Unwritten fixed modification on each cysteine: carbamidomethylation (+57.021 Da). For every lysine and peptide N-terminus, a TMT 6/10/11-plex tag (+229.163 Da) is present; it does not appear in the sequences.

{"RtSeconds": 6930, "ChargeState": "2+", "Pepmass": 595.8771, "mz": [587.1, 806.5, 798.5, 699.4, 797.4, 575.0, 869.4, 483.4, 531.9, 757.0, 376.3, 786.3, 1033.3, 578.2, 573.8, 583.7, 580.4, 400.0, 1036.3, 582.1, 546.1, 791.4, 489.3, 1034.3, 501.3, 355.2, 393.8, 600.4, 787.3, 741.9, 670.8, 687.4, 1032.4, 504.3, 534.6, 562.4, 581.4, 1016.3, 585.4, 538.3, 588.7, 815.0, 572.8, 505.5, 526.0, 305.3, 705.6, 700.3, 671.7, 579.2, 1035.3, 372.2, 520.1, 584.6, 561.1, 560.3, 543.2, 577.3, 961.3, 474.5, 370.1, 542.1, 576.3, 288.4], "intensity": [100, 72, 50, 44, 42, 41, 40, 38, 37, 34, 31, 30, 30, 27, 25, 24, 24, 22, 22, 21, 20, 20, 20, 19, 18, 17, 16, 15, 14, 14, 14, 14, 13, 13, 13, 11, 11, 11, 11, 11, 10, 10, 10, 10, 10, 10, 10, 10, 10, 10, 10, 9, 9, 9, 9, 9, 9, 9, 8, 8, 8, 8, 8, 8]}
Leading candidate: GLTVVVAFR (prob. 99%)
PTMs: only the fixed ones; Chemical formula: C53[13C]4H96N13[15N]O13; Theoretical neutral mass: 1189.7386 Da; Intensity explained: 24%; Bonds covered: 6 of 8; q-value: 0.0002; Protein match: Farnesyl pyrophosphate synthase (FDPS, P14324); Position in protein: 127-135; Neutral mass: 1189.740 Da
Ion assignments:
  791.4 y(7)
  501.3 b(3)
  600.4 b(4)
  699.4 b(5)
  798.5 b(6)
  869.4 b(7)
  372.2 a(2)
  587.1 precursor-H2O(2+)
  700.3 b(5)+i

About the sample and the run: The sample was obtained from Homo sapiens. The sample: run type: fraction series; material: hiPSC-derived pancreatic endocrine cells and adult pancreatic islets (mixed in TMT pool); extract: basic pH reversed-phase peptide fraction. Peptides were produced with trypsin as the protease. These are CID spectra acquired on Orbitrap Fusion. Expect fragment mass errors of up to 0.5 m/z.